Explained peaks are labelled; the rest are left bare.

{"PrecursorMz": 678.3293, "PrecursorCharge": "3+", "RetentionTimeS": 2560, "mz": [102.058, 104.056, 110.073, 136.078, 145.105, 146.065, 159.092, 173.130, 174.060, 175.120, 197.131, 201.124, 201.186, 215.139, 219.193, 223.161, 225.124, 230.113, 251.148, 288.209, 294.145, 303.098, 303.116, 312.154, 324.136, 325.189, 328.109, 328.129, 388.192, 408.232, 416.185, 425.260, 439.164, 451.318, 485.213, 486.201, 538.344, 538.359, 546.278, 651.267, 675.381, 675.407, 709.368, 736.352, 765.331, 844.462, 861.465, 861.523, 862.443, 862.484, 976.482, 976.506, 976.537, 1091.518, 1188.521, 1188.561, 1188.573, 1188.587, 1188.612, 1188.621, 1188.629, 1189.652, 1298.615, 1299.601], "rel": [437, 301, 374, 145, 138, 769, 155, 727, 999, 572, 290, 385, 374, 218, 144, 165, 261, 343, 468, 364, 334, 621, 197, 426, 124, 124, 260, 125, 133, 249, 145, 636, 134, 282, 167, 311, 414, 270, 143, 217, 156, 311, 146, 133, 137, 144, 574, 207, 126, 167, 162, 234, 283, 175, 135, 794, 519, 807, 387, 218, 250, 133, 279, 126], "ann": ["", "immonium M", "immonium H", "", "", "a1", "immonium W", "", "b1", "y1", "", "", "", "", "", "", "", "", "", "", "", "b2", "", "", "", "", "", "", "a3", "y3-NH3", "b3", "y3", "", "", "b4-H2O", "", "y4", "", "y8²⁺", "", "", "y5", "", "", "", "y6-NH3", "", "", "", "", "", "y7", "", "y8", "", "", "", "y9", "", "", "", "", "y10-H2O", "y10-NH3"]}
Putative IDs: {"[Acetyl]-MELSITQPDDWHLHLR": "99%"}
Precursor error: -8.6 ppm
Intensity explained: 40%
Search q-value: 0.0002
Neutral mass: 2031.966 Da
Stretches of unproven order: S4-Q7, D10-W11, H14-L15

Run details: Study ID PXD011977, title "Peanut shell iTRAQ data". Sample: Arachis hypogaea. Sample details: run type: fraction series; material: shell; extract: high-pH reversed-phase peptide fraction; itraq channels: mixed treatment conditions. Protease for the digest: trypsin. For these measurements the instrument was TripleTOF 5600.